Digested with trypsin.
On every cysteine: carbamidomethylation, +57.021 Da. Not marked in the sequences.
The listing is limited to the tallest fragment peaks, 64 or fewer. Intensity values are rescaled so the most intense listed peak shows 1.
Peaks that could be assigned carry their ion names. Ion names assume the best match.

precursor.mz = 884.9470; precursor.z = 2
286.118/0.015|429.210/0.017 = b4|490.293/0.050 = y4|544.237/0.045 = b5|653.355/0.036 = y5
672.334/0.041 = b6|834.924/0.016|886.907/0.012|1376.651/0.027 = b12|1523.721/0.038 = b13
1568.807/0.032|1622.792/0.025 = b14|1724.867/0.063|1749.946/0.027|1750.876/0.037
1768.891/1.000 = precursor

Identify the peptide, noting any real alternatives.
1. TPVMDKLMAEYPFVK (99%)